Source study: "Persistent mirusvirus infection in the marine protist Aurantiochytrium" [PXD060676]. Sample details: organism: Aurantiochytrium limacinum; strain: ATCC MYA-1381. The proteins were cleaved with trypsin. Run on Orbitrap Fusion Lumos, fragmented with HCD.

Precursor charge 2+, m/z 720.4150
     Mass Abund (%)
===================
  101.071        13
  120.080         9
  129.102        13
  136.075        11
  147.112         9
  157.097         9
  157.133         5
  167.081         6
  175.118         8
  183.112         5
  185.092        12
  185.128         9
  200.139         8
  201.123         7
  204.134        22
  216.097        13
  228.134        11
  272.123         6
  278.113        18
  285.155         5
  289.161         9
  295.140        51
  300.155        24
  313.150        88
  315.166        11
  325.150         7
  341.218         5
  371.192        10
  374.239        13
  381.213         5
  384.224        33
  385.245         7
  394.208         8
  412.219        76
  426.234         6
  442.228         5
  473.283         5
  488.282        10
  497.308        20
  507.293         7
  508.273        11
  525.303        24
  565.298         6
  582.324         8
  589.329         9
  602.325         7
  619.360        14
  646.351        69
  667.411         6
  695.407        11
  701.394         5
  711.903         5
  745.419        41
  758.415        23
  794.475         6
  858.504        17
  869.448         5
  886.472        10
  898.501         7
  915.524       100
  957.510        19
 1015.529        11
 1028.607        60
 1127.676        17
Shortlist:
  PSQVLGLVGTNGIGK: 99%
Monoisotopic mass: 1438.8144 Da | Cleavages seen: 12 of 14 | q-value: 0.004 | Order not fixed by the main ion series: P1-S2, G12-I13
Interpreted peaks: 915.52 (y10); 313.15 (b3); 412.22 (b4); 646.35 (y7); 1028.61 (y11); 295.14 (b3-H2O); 745.42 (y8); 384.22 (a4); 525.30 (b5); 204.13 (y2); 497.31 (a5); 1127.68 (y12); 858.50 (y9); 619.36 (y13-H2O++); 129.10 (y1-H2O); 101.07 (imm(Q)); 216.10 (internal SQ); 374.24 (y4); 185.09 (b2); 508.27 (b5-NH3); 695.41 (b7); 315.17 (y7-NH3++); 228.13 (internal QV); 488.28 (y5); 157.10 (a2); 147.11 (y1); 589.33 (y6); 582.32 (b6); 394.21 (b4-H2O); 200.14 (internal QV-CO); 898.50 (y10-NH3); 507.29 (b5-H2O); 565.30 (b6-NH3); 667.41 (a7); 167.08 (b2-H2O); 794.48 (b8); 711.90 (precursor-NH3++); 341.22 (internal QVL); 285.16 (a3)